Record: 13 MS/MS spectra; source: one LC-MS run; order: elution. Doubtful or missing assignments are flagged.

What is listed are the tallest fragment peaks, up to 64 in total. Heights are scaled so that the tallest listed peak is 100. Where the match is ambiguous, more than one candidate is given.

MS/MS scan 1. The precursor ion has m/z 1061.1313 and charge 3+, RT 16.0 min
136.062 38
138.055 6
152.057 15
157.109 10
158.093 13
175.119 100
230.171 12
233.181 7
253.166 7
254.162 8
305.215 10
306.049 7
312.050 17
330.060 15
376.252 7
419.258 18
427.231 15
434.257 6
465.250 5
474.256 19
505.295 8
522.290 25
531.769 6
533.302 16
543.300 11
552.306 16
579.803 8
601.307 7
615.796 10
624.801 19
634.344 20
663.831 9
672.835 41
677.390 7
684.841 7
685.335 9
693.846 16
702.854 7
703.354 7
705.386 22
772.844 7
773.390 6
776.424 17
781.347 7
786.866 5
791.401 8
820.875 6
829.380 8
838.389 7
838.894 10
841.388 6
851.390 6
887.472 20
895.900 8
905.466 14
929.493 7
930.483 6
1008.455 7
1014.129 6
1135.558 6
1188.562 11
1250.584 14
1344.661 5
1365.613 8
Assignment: (+304.21)-NNTAADTEDEESDGEDRGGGTSGS(+79.97)LRR with an M+1 precursor
P(correct): 30%
Other candidates: (+304.21)-NNTAADTEDEESDGEDRGGGTS(+79.97)GSLRR with an M+1 precursor - 25%; (+304.21)-NNTAADTEDEES(+79.97)DGEDRGGGTSGSLRR with an M+1 precursor - 20%; (+304.21)-NNTAADTEDEESDGEDRGGGT(+79.97)SGSLRR with an M+1 precursor - 15%; something else - 10%
The site of the modification is ambiguous.
Fragment annotation (top candidate): y1 175.119 | b1 419.258 | b2 533.302 | b3 634.344 | b4 705.386 | b5 776.424 | b10 1365.613 | y1-H2O 157.109 | y1-NH3 158.093 | y7-H2O 838.389 | y10-H3PO4 929.493 | y10-H3PO4²⁺ 465.250 | y11-H3PO4²⁺ 543.300 | y14-H3PO4²⁺ 693.846 | a4 677.390 | tag ion 305.215

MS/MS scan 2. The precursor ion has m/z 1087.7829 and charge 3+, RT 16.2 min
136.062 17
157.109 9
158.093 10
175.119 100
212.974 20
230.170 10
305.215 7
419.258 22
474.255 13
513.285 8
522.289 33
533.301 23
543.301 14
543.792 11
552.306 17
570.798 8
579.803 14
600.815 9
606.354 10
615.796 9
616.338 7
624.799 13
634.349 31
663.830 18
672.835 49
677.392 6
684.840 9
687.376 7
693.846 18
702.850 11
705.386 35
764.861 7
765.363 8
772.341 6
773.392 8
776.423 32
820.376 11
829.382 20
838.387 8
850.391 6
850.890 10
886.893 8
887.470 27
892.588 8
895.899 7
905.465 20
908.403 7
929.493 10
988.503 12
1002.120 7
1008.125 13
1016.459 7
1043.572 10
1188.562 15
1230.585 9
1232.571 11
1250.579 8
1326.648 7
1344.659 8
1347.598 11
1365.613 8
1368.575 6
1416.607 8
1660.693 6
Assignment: (+304.21)-NNTAADTEDEES(+79.97)DGEDRGGGTSGS(+79.97)LRR with an M+1 precursor
P(correct): 25%
Other candidates: (+304.21)-NNTAADTEDEES(+79.97)DGEDRGGGTS(+79.97)GSLRR with an M+1 precursor - 25%; (+304.21)-NNTAADTEDEES(+79.97)DGEDRGGGT(+79.97)SGSLRR with an M+1 precursor - 15%; (+304.21)-NNTAADT(+79.97)EDEESDGEDRGGGTSGS(+79.97)LRR with an M+1 precursor - 10%; something else - 25%
The site of the modification is ambiguous.
Fragment annotation (top candidate): y1 175.119 | b1 419.258 | b2 533.301 | b3 634.349 | b4 705.386 | b5 776.423 | b10 1365.613 | y1-H2O 157.109 | y1-NH3 158.093 | y7-H2O 838.387 | y10-H3PO4 929.493 | y11-H3PO4²⁺ 543.301 | y12-H3PO4²⁺ 600.815 | y14-H3PO4²⁺ 693.846 | b3-H2O 616.338 | b4-H2O 687.376 | b10-H2O 1347.598 | a3 606.354 | a4 677.392 | tag ion 305.215

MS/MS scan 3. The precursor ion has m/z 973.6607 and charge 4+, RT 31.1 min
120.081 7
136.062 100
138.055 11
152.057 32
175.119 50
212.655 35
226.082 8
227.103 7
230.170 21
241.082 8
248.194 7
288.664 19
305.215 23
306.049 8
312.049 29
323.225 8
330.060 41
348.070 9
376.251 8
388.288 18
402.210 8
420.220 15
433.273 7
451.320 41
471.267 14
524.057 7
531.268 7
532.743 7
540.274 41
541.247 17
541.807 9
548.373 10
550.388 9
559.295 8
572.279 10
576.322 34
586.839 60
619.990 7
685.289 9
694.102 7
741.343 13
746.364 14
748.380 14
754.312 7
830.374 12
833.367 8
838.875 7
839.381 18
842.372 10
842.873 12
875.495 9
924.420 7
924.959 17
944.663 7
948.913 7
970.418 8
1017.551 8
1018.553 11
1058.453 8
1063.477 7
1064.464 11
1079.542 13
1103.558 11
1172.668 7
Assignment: (+304.21)-RNAGSSSDGTEDS(+79.97)DFSTDLEHTDSSESDGTSRR with an M+2 precursor
P(correct): 20%
Other candidates: (+304.21)-RNAGSSSDGTEDSDFS(+79.97)TDLEHTDSSESDGTSRR with an M+2 precursor - 20%; (+304.21)-RNAGSSSDGTEDSDFST(+79.97)DLEHTDSSESDGTSRR with an M+2 precursor - 15%; something else - 45%
The site of the modification is ambiguous.
Fragment annotation (top candidate): y1 175.119 | y5 576.322 | y5²⁺ 288.664 | y10²⁺ 541.247 | y15²⁺ 838.875 | b8 1079.542 | b8²⁺ 540.274 | b12²⁺ 741.343 | y5-NH3 559.295 | y10-H2O 1063.477 | y10-NH3 1064.464 | b8-H2O²⁺ 531.268 | b14-H3PO4²⁺ 833.367 | b18-H3PO4²⁺ 1058.453 | int. GTSR 402.210 | immonium F 120.081 | tag ion 305.215 | y15²⁺+i 839.381

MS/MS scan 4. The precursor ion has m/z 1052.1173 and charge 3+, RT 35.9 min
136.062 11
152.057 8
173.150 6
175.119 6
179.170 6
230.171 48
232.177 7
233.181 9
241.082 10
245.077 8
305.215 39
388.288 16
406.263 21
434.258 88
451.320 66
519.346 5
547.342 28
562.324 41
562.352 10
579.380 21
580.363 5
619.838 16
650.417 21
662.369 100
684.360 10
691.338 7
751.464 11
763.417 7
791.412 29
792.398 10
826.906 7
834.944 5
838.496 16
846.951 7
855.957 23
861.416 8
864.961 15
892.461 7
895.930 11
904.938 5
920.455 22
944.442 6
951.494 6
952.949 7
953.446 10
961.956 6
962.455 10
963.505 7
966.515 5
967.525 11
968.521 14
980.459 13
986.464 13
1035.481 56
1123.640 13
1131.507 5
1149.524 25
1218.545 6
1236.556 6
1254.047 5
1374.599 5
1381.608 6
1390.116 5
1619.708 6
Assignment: (+304.21)-ELDEEDNSS(+79.97)S(+79.97)SEEDRESTAQK(+304.21) with an M+1 precursor
P(correct): 80%
Other candidates: (+304.21)-ELDEEDNSS(+79.97)SS(+79.97)EEDRESTAQK(+304.21) with an M+1 precursor - 10%; (+304.21)-ELDEEDNS(+79.97)SS(+79.97)SEEDRESTAQK(+304.21) with an M+1 precursor - 5%
The site of the modification is ambiguous.
Fragment annotation (top candidate): y1 451.320 | y2 579.380 | y3 650.417 | y4 751.464 | y5 838.496 | y7 1123.640 | y7²⁺ 562.324 | y8²⁺ 619.838 | y9²⁺ 684.360 | y11²⁺ 792.398 | b1 434.258 | b2 547.342 | b3 662.369 | b4 791.412 | b5 920.455 | b6 1035.481 | b7 1149.524 | b8 1236.556 | y2-NH3 562.352 | y12-H3PO4²⁺ 826.906 | b7-H2O 1131.507 | b8-H2O 1218.545 | a1 406.263 | a2 519.346 | a4 763.417 | a5 892.461 | int. DE 245.077 | tag ion 305.215

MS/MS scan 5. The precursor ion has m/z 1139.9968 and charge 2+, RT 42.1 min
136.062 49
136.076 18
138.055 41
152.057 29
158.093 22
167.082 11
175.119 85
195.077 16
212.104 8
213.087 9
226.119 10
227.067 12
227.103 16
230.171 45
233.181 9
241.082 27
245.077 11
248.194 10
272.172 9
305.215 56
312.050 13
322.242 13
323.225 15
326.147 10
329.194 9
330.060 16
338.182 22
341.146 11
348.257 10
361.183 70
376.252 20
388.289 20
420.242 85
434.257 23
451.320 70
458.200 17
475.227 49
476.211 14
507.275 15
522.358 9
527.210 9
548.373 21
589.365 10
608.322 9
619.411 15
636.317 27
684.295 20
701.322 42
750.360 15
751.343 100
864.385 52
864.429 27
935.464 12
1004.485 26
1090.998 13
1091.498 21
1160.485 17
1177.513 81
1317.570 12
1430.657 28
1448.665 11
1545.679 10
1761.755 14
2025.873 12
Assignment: (+304.21)-DSEDLAS(+79.97)PSEYPENGER
P(correct): 90%
Fragment annotation: y1 175.119 | y3 361.183 | y4 475.227 | y6 701.322 | y7 864.385 | y10 1177.513 | b1 420.242 | b2 507.275 | b3 636.317 | b4 751.343 | b5 864.429 | b6 935.464 | y1-NH3 158.093 | y4-NH3 458.200 | y6-NH3 684.295 | y10-NH3 1160.485 | y12-H3PO4 1317.570 | y13-H3PO4 1430.657 | y14-H3PO4 1545.679 | y16-H3PO4 1761.755 | b7-H3PO4 1004.485 | a3 608.322 | parent-H3PO4²⁺ 1090.998 | int. ED-H2O 227.067 | int. PE 227.103 | int. ED 245.077 | int. PEN 341.146 | int. PENGE 527.210 | immonium Y 136.076 | tag ion 305.215 | parent-H3PO4²⁺+i 1091.498

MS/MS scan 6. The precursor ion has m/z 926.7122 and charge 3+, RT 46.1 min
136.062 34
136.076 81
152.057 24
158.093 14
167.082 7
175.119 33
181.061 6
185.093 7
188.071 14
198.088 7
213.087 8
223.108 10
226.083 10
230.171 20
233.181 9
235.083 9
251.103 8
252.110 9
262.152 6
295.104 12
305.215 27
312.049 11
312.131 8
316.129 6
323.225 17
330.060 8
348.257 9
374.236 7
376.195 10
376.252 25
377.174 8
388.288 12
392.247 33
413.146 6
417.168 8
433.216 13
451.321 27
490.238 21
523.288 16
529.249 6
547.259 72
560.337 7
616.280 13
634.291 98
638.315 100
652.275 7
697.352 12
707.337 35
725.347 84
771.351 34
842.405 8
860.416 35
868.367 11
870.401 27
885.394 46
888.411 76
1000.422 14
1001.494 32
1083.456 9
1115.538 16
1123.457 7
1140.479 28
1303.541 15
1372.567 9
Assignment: (+304.21)-SMDSYLNQS(+79.97)YGM(+15.99)DNHSGGGGGSR with an M+1 precursor
P(correct): 70%
Other candidates: (+304.21)-SMDSYLNQ(+0.98)S(+79.97)YGM(+15.99)DNHSGGGGGSR - 20%; (+304.21)-SMDSYLNQSY(+79.97)GM(+15.99)DNHSGGGGGSR with an M+1 precursor - 5%
Fragment annotation (top candidate): y1 175.119 | y2 262.152 | y4 376.195 | y5 433.216 | y6 490.238 | y7 547.259 | y8 634.291 | y9 771.351 | y10 885.394 | y11 1000.422 | b1 392.247 | b2 523.288 | b3 638.315 | b4 725.347 | b5 888.411 | b6 1001.494 | b7 1115.538 | y1-NH3 158.093 | y7-H2O 529.249 | y8-H2O 616.280 | y9-H2O²⁺ 377.174 | y10-NH3 868.367 | y12-CH4SO 1083.456 | y13-CH4SO 1140.479 | y14-CH4SO 1303.541 | b4-H2O 707.337 | b5-H2O 870.401 | a4 697.352 | a5 860.416 | int. SY-CO 223.108 | int. SY 251.103 | int. NH 252.110 | immonium Y 136.076 | tag ion 305.215

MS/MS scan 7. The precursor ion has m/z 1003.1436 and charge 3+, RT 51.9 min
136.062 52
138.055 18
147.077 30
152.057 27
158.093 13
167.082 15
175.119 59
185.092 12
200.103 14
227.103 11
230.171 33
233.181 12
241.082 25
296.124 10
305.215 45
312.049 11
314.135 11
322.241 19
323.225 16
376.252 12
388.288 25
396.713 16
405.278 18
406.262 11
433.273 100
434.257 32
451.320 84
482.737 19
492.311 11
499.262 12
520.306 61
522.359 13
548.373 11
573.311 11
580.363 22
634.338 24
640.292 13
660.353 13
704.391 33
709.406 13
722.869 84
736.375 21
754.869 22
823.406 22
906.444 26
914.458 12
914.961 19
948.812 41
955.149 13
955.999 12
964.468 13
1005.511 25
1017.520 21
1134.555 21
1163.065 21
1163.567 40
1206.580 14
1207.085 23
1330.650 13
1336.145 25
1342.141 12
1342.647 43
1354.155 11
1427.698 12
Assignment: (+304.21)-QSPSPSEVSQS(+79.97)PGREVM(+15.99)SYAQAQR with an M+1 precursor
P(correct): 40%
Other candidates: (+304.21)-QSPSPSEVSQS(+79.97)P(+15.99)GREVMSYAQAQR with an M+1 precursor - 25%; (+304.21)-QSPSPSEVS(+79.97)QSPGREVM(+15.99)SYAQAQR with an M+1 precursor - 15%; (+304.21)-QSPSPS(+79.97)EVSQSPGREVM(+15.99)SYAQAQR with an M+1 precursor - 5%
The site of the modification is ambiguous.
Fragment annotation (top candidate): y1 175.119 | y5 573.311 | y6 736.375 | y7 823.406 | y13²⁺ 754.869 | b1 433.273 | b2 520.306 | b4 704.391 | b7 1017.520 | y1-NH3 158.093 | y8-CH4SO 906.444 | y9-CH4SO 1005.511 | y10-CH4SO 1134.555 | y13-CH4SO²⁺ 722.869 | a1 405.278 | a2 492.311 | int. PSE-H2O 296.124 | int. PSE 314.135 | tag ion 305.215

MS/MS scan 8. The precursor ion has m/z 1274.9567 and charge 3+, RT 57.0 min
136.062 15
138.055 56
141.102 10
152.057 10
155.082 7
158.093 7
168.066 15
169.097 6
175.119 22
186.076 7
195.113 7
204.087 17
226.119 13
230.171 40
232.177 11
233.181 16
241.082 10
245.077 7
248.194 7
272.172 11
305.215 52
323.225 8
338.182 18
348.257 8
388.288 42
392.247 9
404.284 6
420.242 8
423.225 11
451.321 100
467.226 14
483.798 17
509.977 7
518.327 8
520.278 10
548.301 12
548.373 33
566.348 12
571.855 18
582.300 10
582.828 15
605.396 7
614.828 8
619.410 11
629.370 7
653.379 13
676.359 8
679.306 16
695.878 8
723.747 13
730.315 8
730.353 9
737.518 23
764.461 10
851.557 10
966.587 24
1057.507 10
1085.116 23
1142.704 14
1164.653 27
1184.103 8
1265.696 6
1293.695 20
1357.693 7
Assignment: (+304.21)-K(+304.21)NDM(+15.99)DEPPPLDYGS(+79.97)GEDDGK(+304.21)SDK(+304.21) with an M+1 precursor
P(correct): 75%
Other candidates: (+304.21)-K(+304.21)NDM(+15.99)DEPPPLDY(+79.97)GSGEDDGK(+304.21)SDK(+304.21) with an M+1 precursor - 15%
The site of the modification is ambiguous.
Fragment annotation (top candidate): y1 451.321 | y2 566.348 | y3 653.379 | y5 1142.704 | y5²⁺ 571.855 | y6²⁺ 629.370 | b1 737.518 | b2 851.557 | b3 966.587 | b3²⁺ 483.798 | b5²⁺ 614.828 | b6 1357.693 | y17-H3PO4²⁺ 1184.103 | b5-CH4SO 1164.653 | b6-CH4SO 1293.695 | int. PPLD 423.225 | int. PPPLD 520.278 | tag ion 305.215

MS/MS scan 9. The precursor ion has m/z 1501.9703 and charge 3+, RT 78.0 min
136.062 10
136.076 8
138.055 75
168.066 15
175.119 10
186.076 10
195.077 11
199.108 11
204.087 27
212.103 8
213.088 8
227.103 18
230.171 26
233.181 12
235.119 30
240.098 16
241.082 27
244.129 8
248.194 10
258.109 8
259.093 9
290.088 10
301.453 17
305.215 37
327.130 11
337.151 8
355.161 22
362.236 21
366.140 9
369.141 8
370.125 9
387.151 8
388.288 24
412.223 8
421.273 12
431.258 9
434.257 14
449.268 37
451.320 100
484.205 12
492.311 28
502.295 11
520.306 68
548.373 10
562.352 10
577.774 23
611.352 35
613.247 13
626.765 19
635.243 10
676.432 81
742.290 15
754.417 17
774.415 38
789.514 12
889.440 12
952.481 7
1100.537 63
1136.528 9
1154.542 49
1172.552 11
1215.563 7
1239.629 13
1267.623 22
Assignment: (+304.21)-GSAPHS(+79.97)ESDIPEQEEEILGS(+79.97)DDDEQEDPNDYC(+57.02)K(+304.21) with an M+1 precursor
P(correct): 80%
Other candidates: (+304.21)-GSAPHSES(+79.97)DIPEQEEEILGS(+79.97)DDDEQEDPNDYC(+57.02)K(+304.21) with an M+1 precursor - 10%
The site of the modification is ambiguous.
Fragment annotation (top candidate): y1 451.320 | y2 611.352 | y3 774.415 | y4 889.440 | y6 1100.537 | y7 1215.563 | b1 362.236 | b2 449.268 | b3 520.306 | b5 754.417 | b9²⁺ 626.765 | b2-H2O 431.258 | b3-H2O 502.295 | b6-H3PO4²⁺ 412.223 | b7-H3PO4 952.481 | b9-H3PO4 1154.542 | b9-H3PO4²⁺ 577.774 | b10-H3PO4 1267.623 | a2 421.273 | a3 492.311 | int. PE-CO 199.108 | int. PN 212.103 | int. DP 213.088 | int. PE 227.103 | int. PH 235.119 | int. EQ-H2O 240.098 | int. EE-H2O 241.082 | int. EQ 258.109 | int. EE 259.093 | int. DPN 327.130 | int. PEQ-H2O 337.151 | int. PEQ 355.161 | int. EQE-H2O 369.141 | int. EQE 387.151 | int. PEQE 484.205 | int. PEQEE 613.247 | int. PEQEEE 742.290 | immonium Y 136.076 | tag ion 305.215

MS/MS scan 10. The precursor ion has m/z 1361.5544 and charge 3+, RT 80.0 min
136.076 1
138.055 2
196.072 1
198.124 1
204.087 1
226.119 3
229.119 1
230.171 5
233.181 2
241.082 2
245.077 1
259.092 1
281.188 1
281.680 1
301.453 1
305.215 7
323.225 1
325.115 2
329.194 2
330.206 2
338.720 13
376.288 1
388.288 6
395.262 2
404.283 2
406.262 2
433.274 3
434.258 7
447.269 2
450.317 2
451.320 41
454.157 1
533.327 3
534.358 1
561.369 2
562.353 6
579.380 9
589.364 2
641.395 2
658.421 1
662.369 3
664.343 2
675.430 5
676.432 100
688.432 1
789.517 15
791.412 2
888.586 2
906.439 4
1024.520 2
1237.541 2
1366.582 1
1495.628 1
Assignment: (+304.21)-EVEEDSEDEEMS(+79.97)EDEDDS(+79.97)SGEEEVVIPQK(+304.21) with an M+1 precursor
P(correct): 30%
Other candidates: (+304.21)-EVEEDSEDEEMS(+79.97)EDEDDSS(+79.97)GEEEVVIPQK(+304.21) with an M+1 precursor - 30%; (+304.21)-EVEEDSEDEEMSEDEDDS(+79.97)S(+79.97)GEEEVVIPQK(+304.21) with an M+1 precursor - 25%
The site of the modification is ambiguous.
Fragment annotation (top candidate): y1 451.320 | y2 579.380 | y3 676.432 | y3²⁺ 338.720 | y4 789.517 | y4²⁺ 395.262 | y5 888.586 | b1 434.258 | b2 533.327 | b3 662.369 | b4 791.412 | b5 906.439 | b8 1237.541 | b9 1366.582 | b10 1495.628 | y2-H2O 561.369 | y2-NH3 562.353 | y2-NH3²⁺ 281.680 | y3-H2O 658.421 | y3-NH3²⁺ 330.206 | a1 406.262 | int. PQ-CO 198.124 | int. PQ 226.119 | int. VE 229.119 | int. EE-H2O 241.082 | int. ED 245.077 | int. EE 259.092 | tag ion 305.215

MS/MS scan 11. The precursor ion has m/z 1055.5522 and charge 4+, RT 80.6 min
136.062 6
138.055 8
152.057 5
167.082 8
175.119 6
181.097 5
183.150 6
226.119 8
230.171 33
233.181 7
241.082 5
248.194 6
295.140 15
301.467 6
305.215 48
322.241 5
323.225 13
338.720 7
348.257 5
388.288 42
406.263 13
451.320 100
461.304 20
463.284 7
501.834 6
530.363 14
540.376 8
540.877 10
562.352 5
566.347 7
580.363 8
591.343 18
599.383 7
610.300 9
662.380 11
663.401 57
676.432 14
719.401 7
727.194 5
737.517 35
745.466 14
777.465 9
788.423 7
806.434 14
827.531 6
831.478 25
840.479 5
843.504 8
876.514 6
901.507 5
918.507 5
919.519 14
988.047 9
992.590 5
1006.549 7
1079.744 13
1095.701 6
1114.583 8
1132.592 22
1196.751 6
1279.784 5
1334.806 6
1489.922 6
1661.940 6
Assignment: (+304.21)-TGQAGSLSGS(+79.97)PK(+304.21)PFS(+79.97)PQAPTPIM(+15.99)TK(+304.21)PDK(+304.21) with an M+1 precursor
P(correct): 85%
Other candidates: something else - 15%
Fragment annotation: y1 451.320 | y2 566.347 | y3 663.401 | y4 1095.701 | y5 1196.751 | y8²⁺ 777.465 | y10²⁺ 876.514 | b1 406.263 | b2 463.284 | b3 591.343 | b4 662.380 | b5 719.401 | b6 806.434 | b7 919.519 | b8 1006.549 | y6-CH4SO 1279.784 | y8-CH4SO 1489.922 | y8-CH4SO²⁺ 745.466 | b6-H2O 788.423 | b7-H2O 901.507 | b10-H3PO4 1132.592 | b12-H3PO4 1661.940 | b12-H3PO4²⁺ 831.478 | int. PQ 226.119 | int. PK(+304.21) 530.363 | tag ion 305.215

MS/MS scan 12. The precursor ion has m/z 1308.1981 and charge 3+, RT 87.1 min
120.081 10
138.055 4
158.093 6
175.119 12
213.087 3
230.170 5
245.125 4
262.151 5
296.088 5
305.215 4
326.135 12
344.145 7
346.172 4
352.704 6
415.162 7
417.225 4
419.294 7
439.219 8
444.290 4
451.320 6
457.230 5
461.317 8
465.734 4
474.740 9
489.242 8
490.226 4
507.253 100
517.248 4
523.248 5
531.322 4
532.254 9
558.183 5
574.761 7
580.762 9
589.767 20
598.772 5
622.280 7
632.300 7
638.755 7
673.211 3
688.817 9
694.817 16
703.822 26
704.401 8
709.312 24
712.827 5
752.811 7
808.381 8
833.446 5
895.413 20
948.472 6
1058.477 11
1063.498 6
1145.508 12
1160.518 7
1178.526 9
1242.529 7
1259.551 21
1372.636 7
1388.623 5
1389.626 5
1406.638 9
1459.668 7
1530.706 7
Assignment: (+304.21)-RSSS(+79.97)EDDDLDVES(+79.97)DFDDASINSYSVSDGSTSR with an M+1 precursor
P(correct): 55%
Other candidates: (+304.21)-RSS(+79.97)SEDDDLDVES(+79.97)DFDDASINSYSVSDGSTSR with an M+1 precursor - 25%; (+304.21)-RS(+79.97)SSEDDDLDVES(+79.97)DFDDASINSYSVSDGSTSR with an M+1 precursor - 15%
The site of the modification is ambiguous.
Fragment annotation (top candidate): y1 175.119 | y2 262.151 | y5 507.253 | y6 622.280 | y7 709.312 | y8 808.381 | y9 895.413 | y10 1058.477 | y11 1145.508 | y12 1259.551 | y13 1372.636 | y14 1459.668 | y15 1530.706 | b1 461.317 | b8²⁺ 638.755 | b10²⁺ 752.811 | y1-NH3 158.093 | y2-NH3 245.125 | y3-NH3 346.172 | y5-H2O 489.242 | y5-NH3 490.226 | y12-NH3 1242.529 | b2-NH3 531.322 | b4-H3PO4 704.401 | b4-H3PO4²⁺ 352.704 | b5-H3PO4 833.446 | b5-H3PO4²⁺ 417.225 | b6-H3PO4 948.472 | b6-H3PO4²⁺ 474.740 | b7-H3PO4 1063.498 | b7-H3PO4²⁺ 532.254 | b8-H3PO4 1178.526 | b8-H3PO4²⁺ 589.767 | b10-H3PO4 1406.638 | b10-H3PO4²⁺ 703.822 | int. DDL 344.145 | int. LDVE 457.230 | immonium F 120.081 | tag ion 305.215

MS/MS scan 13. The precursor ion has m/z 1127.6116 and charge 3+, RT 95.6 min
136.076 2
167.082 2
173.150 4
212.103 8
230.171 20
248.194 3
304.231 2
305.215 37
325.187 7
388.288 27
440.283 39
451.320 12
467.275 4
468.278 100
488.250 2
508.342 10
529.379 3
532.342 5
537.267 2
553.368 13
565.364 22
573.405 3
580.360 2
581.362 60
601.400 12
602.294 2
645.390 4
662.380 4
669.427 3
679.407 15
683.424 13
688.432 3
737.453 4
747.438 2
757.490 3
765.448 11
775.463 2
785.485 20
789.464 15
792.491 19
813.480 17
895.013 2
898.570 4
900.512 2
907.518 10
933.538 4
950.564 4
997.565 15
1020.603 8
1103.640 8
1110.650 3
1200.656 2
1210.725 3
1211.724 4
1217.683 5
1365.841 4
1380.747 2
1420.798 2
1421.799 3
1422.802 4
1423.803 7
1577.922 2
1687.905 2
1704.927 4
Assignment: (+304.21)-YLPSPAK(+304.21)PDPNLYNT(+79.97)LDLNGGK(+304.21) with an M+1 precursor
P(correct): 99%
Fragment annotation: y1 451.320 | y2 508.342 | y3 565.364 | y4 679.407 | y5 792.491 | y6 907.518 | y7 1020.603 | b1 468.278 | b2 581.362 | b4 765.448 | b6 933.538 | b7 1365.841 | b7²⁺ 683.424 | b9 1577.922 | b9²⁺ 789.464 | b11²⁺ 895.013 | y4-NH3 662.380 | y5-NH3 775.463 | y8-H3PO4 1103.640 | y9-H3PO4 1217.683 | y10-H3PO4 1380.747 | y13-H3PO4 1704.927 | b4-H2O 747.438 | a1 440.283 | a2 553.368 | a4 737.453 | int. PN 212.103 | int. PNL 325.187 | int. PNLY 488.250 | int. PDPNL 537.267 | int. PAK(+304.21) 601.400 | int. PNLYN 602.294 | int. K(+304.21)PD 645.390 | int. SPAK(+304.21) 688.432 | int. PSPAK(+304.21) 785.485 | int. PAK(+304.21)PD 813.480 | immonium Y 136.076 | tag ion 305.215

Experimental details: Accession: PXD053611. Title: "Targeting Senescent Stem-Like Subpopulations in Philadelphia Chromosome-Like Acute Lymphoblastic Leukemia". Organism(s): Mus musculus. The study looks for mechanisms of therapeutic escape in CRLF2-rearranged Ph-like acute lymphoblastic leukemia patient-derived xenografts treated in vivo with the JAK inhibitor ruxolitinib. Leukemia cells harvested at five treatment timepoints from two xenograft models were combined in one TMT16 phosphoproteomics pool. The pool was fractionated, and each run is one fraction. Sample details: run type: fraction series; material: leukemia cells from xenograft; health: CRLF2-rearranged Ph-like B-cell acute lymphoblastic leukemia; treatment: ruxolitinib in vivo; extract: TiO2 phosphopeptide enrichment; mixed channels: ruxolitinib 0, 3, 7, 28, 56 days in two xenograft models; fraction: 4. The digesting enzyme was trypsin. Peptides were fragmented with HCD and the spectra were recorded on Q Exactive HF.